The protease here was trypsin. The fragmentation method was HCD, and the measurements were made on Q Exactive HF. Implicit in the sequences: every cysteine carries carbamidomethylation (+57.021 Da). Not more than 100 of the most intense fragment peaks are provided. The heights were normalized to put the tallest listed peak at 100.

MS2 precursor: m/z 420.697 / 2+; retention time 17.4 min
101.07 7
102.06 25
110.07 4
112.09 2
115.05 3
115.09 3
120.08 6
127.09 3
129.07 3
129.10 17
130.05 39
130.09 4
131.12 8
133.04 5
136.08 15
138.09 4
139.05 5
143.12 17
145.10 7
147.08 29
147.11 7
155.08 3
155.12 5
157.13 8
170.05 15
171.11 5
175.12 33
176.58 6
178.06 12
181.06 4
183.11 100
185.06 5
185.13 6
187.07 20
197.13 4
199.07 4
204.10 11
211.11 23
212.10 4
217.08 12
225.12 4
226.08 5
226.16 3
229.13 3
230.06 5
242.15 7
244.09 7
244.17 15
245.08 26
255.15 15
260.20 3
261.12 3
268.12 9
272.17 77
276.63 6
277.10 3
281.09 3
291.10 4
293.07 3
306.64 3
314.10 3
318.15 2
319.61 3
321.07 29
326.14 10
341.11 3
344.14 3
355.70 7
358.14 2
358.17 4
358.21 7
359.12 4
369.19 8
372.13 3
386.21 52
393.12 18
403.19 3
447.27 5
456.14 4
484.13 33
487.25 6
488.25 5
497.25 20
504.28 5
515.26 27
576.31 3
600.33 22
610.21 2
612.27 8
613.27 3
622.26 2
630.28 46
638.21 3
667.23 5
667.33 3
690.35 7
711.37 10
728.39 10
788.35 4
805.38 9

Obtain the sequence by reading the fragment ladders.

With a charge of 2+, the precursor at m/z 420.697 amounts to 839.379 Da as a neutral molecule.

y ladder, read from the C-terminal end, beginning with water plus a proton (19.018):
y1 175.12: +156.10 = R
y2 272.17: +97.05 = P
y3 386.21: +114.04 = N
y4 515.26: +129.05 = E
y5 630.28: +115.02 = D
MH+ exceeds the last y ion by 210.11, corresponding to residues left unassigned

For the b series, read from the N-terminus and start from a proton (1.007):
b? 211.11: +210.10 = residues left unassigned
b? 326.14: +115.03 = D

Combined: [210.10]DENPR. These steps give only the mass of each gap.

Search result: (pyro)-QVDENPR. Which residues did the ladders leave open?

Gap 210.10 -> (pyro)-QV (210.100)
The whole peptide comes to 839.377 Da, against 839.379 measured.

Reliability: near certain, 99%
Assigned peaks:
175.12 → y1
272.17 → y2
386.21 → y3
515.26 → y4
630.28 → y5
211.11 → b2
326.14 → b3
255.15 → y2-NH3
369.19 → y3-NH3
497.25 → y4-H2O
612.27 → y5-H2O
306.64 → y5-H2O++
183.11 → a2
341.11 → int DEN-H2O
359.12 → int DEN
101.07 → imm Q
102.06 → imm E
112.09 → imm R-NH3